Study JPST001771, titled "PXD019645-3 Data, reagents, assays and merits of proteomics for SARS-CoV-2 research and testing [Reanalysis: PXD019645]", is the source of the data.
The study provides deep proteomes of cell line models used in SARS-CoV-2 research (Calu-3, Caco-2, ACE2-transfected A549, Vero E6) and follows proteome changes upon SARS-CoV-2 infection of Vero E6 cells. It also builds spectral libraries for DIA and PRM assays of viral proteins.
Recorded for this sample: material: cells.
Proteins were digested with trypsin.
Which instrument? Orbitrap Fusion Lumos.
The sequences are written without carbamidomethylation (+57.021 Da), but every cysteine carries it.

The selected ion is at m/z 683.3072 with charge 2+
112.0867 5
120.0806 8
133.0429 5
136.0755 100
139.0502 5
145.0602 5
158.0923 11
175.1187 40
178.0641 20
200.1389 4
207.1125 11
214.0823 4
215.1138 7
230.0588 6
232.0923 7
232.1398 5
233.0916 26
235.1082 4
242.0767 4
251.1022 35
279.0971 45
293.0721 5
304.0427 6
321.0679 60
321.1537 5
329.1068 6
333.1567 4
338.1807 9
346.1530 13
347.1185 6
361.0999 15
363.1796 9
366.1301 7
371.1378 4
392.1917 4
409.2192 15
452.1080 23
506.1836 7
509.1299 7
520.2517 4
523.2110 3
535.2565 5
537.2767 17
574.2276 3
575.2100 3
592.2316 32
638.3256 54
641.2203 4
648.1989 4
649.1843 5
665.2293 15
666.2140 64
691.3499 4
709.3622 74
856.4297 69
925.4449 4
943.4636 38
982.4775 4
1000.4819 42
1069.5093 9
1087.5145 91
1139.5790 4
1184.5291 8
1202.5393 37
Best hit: YDSGSFATQAYR (confidence 99%)
Monoisotopic mass: 1364.5997 Da | Precursor mass error: +0.1 ppm | Bond coverage: 11 of 11 | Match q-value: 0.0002 | Measured neutral mass: 1364.600 Da | Order not shown by the fragments: none
Peak annotations:
- 175.1187: y1 +R
- 338.1807: y2 +Y
- 409.2192: y3 +A
- 537.2767: y4 +Q
- 638.3256: y5 +T
- 709.3622: y6 +A
- 856.4297: y7 +F
- 943.4636: y8 +S
- 1000.4819: y9 +G
- 1087.5145: y10 +S
- 1202.5393: y11 +D
- 279.0971: b2 +YD
- 366.1301: b3 +S
- 158.0923: y1-17
- 321.1537: y2-17
- 392.1917: y3-17
- 520.2517: y4-17
- 691.3499: y6-18
- 925.4449: y8-18
- 982.4775: y9-18
- 1069.5093: y10-18
- 535.2565: y10-18^2+
- 1184.5291: y11-18
- 251.1022: a2
- 145.0602: internal SG
- 207.1125: internal SF-28
- 214.0823: internal SGS-18
- 232.0923: internal SGS
- 235.1082: internal SF
- 347.1185: internal DSGS
- 112.0867: immonium R-17
- 120.0806: immonium F
- 136.0755: immonium Y